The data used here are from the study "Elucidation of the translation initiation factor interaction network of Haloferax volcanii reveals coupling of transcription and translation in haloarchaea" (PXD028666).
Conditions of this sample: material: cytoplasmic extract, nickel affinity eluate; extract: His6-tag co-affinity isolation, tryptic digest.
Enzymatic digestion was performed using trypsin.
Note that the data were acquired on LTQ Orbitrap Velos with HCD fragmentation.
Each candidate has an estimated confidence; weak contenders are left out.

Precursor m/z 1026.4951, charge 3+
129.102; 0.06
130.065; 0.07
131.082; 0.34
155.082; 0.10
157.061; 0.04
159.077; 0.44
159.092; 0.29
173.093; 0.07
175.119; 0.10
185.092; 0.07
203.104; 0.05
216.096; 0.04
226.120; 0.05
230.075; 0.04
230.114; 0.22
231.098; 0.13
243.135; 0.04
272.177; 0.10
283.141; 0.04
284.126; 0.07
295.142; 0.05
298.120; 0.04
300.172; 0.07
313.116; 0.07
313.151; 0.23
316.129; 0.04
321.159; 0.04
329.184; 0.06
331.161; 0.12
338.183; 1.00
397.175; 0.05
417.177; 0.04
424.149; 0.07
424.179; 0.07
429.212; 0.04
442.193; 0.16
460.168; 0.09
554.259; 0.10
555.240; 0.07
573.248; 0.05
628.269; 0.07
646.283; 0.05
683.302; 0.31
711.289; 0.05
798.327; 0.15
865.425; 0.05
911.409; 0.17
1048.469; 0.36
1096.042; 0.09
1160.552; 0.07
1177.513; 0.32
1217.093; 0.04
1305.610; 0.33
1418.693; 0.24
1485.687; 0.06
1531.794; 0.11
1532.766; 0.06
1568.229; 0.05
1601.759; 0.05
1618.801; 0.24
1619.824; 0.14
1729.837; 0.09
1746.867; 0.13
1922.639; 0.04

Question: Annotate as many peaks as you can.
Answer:
175.119 → y1
338.183 → y2
554.259 → y4
683.302 → y5
798.327 → y6
911.409 → y7
1048.469 → y8
1177.513 → y9
1305.610 → y10
1418.693 → y11
1618.801 → y13
1746.867 → y14
159.077 → b2
230.114 → b3
331.161 → b4
646.283 → b6
321.159 → y2-NH3
1729.837 → y14-NH3
865.425 → y14-NH3++
313.151 → b4-H2O
442.193 → b5-H2O
628.269 → b6-H2O
131.082 → a2
155.082 → int. AT-H2O
173.093 → int. AT
203.104 → int. TE-CO
216.096 → int. QS
231.098 → int. TE
243.135 → int. LE
272.177 → int. WL-CO
298.120 → int. EW-H2O
300.172 → int. WL
316.129 → int. EW
329.184 → int. IQS
417.177 → int. TEW
429.212 → int. EWL
460.168 → int. ENDT
159.092 → W immonium

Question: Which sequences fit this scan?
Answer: SAATEWLENDTIQSLLKEHLDETDYR 99%

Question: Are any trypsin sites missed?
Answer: 1 in total, after K17.

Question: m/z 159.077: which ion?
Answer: For m/z 159.077, the assignment is b2: the first 2 residues (SA), charge 1+.

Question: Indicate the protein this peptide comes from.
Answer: Lrp/AsnC family transcriptional regulator (JK351_17830, A0A8T5C575), residues 6 to 31.